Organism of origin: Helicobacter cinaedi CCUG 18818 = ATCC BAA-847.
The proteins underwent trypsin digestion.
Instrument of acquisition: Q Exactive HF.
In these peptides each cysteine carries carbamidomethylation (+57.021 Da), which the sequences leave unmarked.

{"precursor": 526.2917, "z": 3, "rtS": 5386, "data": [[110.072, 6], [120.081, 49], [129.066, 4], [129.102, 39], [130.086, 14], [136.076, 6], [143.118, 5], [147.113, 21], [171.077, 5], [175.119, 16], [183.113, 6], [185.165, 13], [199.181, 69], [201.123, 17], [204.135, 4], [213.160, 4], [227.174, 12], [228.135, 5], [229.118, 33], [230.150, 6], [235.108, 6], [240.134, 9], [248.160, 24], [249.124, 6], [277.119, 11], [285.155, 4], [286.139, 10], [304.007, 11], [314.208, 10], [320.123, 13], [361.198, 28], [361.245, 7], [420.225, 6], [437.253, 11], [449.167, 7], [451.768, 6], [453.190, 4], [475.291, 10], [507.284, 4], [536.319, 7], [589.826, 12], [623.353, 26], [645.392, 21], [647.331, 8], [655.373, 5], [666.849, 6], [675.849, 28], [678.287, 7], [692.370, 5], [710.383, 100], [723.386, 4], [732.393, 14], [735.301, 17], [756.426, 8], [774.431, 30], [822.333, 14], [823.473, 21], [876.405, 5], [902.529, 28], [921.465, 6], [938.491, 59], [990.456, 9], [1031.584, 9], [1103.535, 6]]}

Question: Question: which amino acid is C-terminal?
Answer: Lysine, i.e. K.

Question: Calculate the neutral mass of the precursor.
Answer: From (m/z − 1.00728) × 3 we get 1575.853 Da.

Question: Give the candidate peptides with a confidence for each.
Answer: LLGDFEKEGINLTK
Estimated confidence: almost certain
Other candidates: none found

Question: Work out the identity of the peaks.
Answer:
120.081: immonium F
129.102: y_1-H2O
130.086: y_1-NH3
147.113: y_1
199.181: a_2
227.174: b_2
228.135: internal IN
230.150: y_2-H2O
248.160: y_2
249.124: internal FE-CO
277.119: internal FE
285.155: internal GIN
286.139: internal LGD
320.123: internal GDF
361.245: y_3
449.167: internal GDFE
451.768: y_8²⁺
475.291: y_4
507.284: y_9-H2O²⁺
589.826: y_10²⁺
645.392: y_6
647.331: y_11²⁺
666.849: y_12-H2O²⁺
675.849: y_12²⁺
723.386: y_13-H2O²⁺
732.393: y_13²⁺
756.426: y_7-H2O
774.431: y_7
902.529: y_8
1031.584: y_9

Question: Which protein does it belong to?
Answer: Bifunctional chorismate mutase/prephenate dehydratase (pheA, A0AAI8MLF3), residues 294 to 307.

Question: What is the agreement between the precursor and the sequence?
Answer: Taking 526.2909 as the calculated m/z, the error equals +1.6 ppm.